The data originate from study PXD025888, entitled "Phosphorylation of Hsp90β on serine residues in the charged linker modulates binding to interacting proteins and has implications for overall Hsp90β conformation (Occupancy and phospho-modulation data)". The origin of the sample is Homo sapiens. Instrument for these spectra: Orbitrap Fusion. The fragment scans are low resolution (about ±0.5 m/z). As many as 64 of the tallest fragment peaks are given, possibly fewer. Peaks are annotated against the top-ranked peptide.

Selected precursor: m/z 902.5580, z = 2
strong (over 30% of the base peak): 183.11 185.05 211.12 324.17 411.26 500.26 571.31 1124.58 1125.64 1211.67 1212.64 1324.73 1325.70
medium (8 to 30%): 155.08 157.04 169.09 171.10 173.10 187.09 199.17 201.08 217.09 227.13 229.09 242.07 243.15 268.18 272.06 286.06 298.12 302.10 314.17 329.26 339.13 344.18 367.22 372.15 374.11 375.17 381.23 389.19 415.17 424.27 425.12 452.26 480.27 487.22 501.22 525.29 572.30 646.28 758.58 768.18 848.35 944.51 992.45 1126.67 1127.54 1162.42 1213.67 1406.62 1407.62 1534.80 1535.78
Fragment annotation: 155.08 [y1 +K(+8)], 268.18 [y2 +L], 424.27 [y4 +GV], 525.29 [y5 +T], 1124.58 [y10], 1211.67 [y11 +S], 1324.73 [y12 +L], 1534.80 [y14 +PL], 768.18 [y14++], 157.04 [b2 +VG], 480.27 [b5 +LPL], 242.07 [a3], 339.13 [a4], 452.26 [a5], 367.22 [b4 or y3], 1125.64 [y10 isotope], 1212.64 [y11 isotope], 1325.70 [y12 isotope]
Plausible peptides:
1) VGLPLLSPEFLLTGVLK(+8) (confidence 0.99)
PTMs: a heavy SILAC label on K17
Theoretical neutral mass: 1803.1001 Da
Mass error: +0.7 ppm
Share of listed intensity explained: 37%
Protein: Mediator of DNA damage checkpoint protein 1 (MDC1, Q14676)
Organism: Homo sapiens
Observed mass: 1803.101 Da
Order not shown by the fragments: V1-G2, P4-L5, P8-L12, G14-V15